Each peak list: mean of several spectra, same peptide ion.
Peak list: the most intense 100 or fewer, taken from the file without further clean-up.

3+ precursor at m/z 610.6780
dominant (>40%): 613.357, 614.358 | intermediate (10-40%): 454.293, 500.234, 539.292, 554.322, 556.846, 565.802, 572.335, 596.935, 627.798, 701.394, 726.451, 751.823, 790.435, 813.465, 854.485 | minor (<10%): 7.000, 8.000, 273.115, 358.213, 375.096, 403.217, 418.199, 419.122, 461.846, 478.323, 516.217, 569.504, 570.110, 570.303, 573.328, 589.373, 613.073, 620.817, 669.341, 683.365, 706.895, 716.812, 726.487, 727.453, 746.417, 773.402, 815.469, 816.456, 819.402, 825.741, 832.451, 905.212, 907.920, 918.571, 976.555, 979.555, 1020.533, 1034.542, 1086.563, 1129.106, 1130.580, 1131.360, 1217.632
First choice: MIITLQPGYSIPLLDR (confidence 0.99)
PTMs: none
Chemical formula: C84H140N20O23S
Explained intensity: 55%
Backbone bonds with an ion: 8 of 15
Taxon: Zea mays
Stretches of unproven order: M1-I3, T4-L5, P7-G8, P12-L13, L14-R16
Identified fragments:
403.217  y3
613.357  y5
726.451  y6
813.465  y7
976.555  y8
1130.580  y10
565.802  y10++
358.213  b3
572.335  b5
854.485  b8
1217.632  b11
273.115  y2-NH3
620.817  y11-H2O++
554.322  b5-H2O
683.365  b6-NH3
1086.563  b10-H2O
614.358  y5 iso1
727.453  y6 iso1

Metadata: The sample was taken from Zea mays. These are CID spectra.